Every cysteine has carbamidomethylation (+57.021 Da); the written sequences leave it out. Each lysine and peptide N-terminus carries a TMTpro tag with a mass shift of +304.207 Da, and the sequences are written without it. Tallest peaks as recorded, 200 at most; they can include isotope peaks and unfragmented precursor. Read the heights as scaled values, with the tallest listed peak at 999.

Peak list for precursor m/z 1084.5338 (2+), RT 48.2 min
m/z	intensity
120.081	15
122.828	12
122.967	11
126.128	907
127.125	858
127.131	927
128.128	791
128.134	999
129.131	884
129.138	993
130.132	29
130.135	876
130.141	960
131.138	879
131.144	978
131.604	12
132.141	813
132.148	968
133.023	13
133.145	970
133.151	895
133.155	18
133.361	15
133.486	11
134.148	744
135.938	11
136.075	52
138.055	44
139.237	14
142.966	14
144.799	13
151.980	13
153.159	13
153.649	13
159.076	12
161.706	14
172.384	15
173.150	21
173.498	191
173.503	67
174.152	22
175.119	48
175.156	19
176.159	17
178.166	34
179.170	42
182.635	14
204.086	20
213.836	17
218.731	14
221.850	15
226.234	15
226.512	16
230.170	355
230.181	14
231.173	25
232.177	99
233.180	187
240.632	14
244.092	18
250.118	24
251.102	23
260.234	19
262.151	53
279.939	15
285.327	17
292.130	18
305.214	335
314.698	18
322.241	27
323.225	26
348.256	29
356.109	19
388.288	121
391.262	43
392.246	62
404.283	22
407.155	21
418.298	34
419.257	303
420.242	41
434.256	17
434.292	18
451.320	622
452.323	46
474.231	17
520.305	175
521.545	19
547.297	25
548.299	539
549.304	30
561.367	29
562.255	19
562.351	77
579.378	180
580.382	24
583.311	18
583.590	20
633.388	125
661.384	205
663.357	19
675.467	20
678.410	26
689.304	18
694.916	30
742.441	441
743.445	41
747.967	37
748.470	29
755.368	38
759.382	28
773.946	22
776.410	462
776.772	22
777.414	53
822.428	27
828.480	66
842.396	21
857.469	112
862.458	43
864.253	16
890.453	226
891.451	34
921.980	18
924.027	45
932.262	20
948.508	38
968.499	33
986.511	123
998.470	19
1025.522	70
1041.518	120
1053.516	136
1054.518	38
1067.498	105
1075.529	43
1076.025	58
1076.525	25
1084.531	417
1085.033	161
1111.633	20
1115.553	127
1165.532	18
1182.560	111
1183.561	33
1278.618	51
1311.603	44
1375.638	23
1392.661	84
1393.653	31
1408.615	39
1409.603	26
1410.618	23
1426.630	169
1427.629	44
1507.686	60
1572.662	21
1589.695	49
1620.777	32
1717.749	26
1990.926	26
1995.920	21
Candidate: NEIDNYEEDYQK (0.99)
Modifications: only the fixed ones | Error: -1.7 ppm | Share of listed intensity explained: 87% | Cleavages seen: 11 of 11 | Protein: Spectrin beta chain (Sptbn1, A6JQC5) | Location: 1109-1120 | Protein's organism: Rattus norvegicus | Order not shown by the fragments: none
Fragment matches:
m/z 126.128: tag reporter
m/z 127.125: tag reporter
m/z 127.131: tag reporter
m/z 128.128: tag reporter
m/z 128.134: tag reporter
m/z 129.131: tag reporter
m/z 129.138: tag reporter
m/z 130.132: tag reporter
m/z 130.135: tag reporter
m/z 130.141: tag reporter
m/z 131.138: tag reporter
m/z 131.144: tag reporter
m/z 132.141: tag reporter
m/z 132.148: tag reporter
m/z 133.145: tag reporter
m/z 133.151: tag reporter
m/z 133.155: tag reporter
m/z 134.148: tag reporter
m/z 136.075: immonium Y
m/z 292.130: int(YQ)
m/z 305.214: tag ion
m/z 391.262: a1
m/z 407.155: int(NYE)
m/z 419.257: b1
m/z 434.292: y1-17
m/z 451.320: y1
m/z 452.323: y1 13C
m/z 520.305: a2
m/z 548.299: b2
m/z 549.304: b2 13C
m/z 561.367: y2-18
m/z 562.351: y2-17
m/z 579.378: y2
m/z 580.382: y2 13C
m/z 633.388: a3
m/z 661.384: b3
m/z 742.441: y3
m/z 743.445: y3 13C
m/z 759.382: b4-17
m/z 776.410: b4
m/z 777.414: b4 13C
m/z 857.469: y4
m/z 862.458: a5
m/z 890.453: b5
m/z 891.451: b5 13C
m/z 968.499: y5-18
m/z 986.511: y5
m/z 1025.522: a6
m/z 1053.516: b6
m/z 1054.518: b6 13C
m/z 1075.529: precursor-18^2
m/z 1076.025: precursor-18^2 13C
m/z 1076.525: precursor-18^2 13C2
m/z 1084.531: precursor^2
m/z 1085.033: precursor^2 13C
m/z 1115.553: y6
m/z 1165.532: b7-17
m/z 1182.560: b7
m/z 1183.561: b7 13C
m/z 1278.618: y7
m/z 1311.603: b8
m/z 1375.638: y8-17
m/z 1392.661: y8
m/z 1393.653: y8 13C
m/z 1408.615: b9-18
m/z 1426.630: b9
m/z 1427.629: b9 13C
m/z 1507.686: y9
m/z 1572.662: b10-17
m/z 1589.695: b10
m/z 1620.777: y10
m/z 1717.749: b11

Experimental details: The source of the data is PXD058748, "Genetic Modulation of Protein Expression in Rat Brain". The material is from Rattus norvegicus. Sample details: material: whole brain. The proteins were cleaved with trypsin. Fragment spectra were generated by HCD and measured on Orbitrap Fusion.